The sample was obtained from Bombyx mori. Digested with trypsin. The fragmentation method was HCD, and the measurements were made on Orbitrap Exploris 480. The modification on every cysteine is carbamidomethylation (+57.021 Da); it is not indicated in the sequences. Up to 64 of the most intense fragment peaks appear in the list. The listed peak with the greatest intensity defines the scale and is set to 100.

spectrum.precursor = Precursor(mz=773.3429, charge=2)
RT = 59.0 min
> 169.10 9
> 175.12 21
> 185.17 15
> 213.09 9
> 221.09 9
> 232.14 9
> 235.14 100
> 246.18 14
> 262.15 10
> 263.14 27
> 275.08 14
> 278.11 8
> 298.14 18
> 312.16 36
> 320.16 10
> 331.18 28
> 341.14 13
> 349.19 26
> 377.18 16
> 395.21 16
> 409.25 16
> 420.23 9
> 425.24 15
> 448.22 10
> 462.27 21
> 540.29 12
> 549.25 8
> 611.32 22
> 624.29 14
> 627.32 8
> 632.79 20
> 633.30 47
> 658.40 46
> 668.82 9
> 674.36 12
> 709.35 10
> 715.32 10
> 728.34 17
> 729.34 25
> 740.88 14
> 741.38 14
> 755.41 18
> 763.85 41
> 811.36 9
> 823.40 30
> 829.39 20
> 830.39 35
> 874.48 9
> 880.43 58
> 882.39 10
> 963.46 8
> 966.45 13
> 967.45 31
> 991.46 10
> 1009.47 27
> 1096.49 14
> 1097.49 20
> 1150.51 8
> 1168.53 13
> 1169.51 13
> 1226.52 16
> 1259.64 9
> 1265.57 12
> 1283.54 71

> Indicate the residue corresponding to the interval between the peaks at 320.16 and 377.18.
Peak-to-peak difference 57.02; matches glycine (G), residue mass 57.02.

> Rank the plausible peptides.
1. VYGGCEGPDAMYVK (prob. 0.99)

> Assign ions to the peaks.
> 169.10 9 none
> 175.12 21 none
> 185.17 15 none
> 213.09 9 none
> 221.09 9 none
> 232.14 9 none
> 235.14 100 a_2
> 246.18 14 y_2
> 262.15 10 none
> 263.14 27 b_2
> 275.08 14 int. GGC
> 278.11 8 int. YGG
> 298.14 18 none
> 312.16 36 none
> 320.16 10 b_3
> 331.18 28 none
> 341.14 13 int. GPDA
> 349.19 26 a_4
> 377.18 16 b_4
> 395.21 16 none
> 409.25 16 y_3
> 420.23 9 none
> 425.24 15 none
> 448.22 10 none
> 462.27 21 none
> 540.29 12 y_4
> 549.25 8 none
> 611.32 22 y_5
> 624.29 14 none
> 627.32 8 none
> 632.79 20 none
> 633.30 47 none
> 658.40 46 none
> 668.82 9 none
> 674.36 12 none
> 709.35 10 none
> 715.32 10 none
> 728.34 17 none
> 729.34 25 none
> 740.88 14 none
> 741.38 14 none
> 755.41 18 none
> 763.85 41 none
> 811.36 9 none
> 823.40 30 y_7
> 829.39 20 none
> 830.39 35 none
> 874.48 9 none
> 880.43 58 y_8
> 882.39 10 none
> 963.46 8 none
> 966.45 13 none
> 967.45 31 none
> 991.46 10 y_9-H2O
> 1009.47 27 y_9
> 1096.49 14 none
> 1097.49 20 none
> 1150.51 8 none
> 1168.53 13 none
> 1169.51 13 y_10
> 1226.52 16 y_11
> 1259.64 9 none
> 1265.57 12 none
> 1283.54 71 y_12

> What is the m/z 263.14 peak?
Assignment for m/z 263.14: b_2, i.e. the first 2 residues (VY), charge 1+.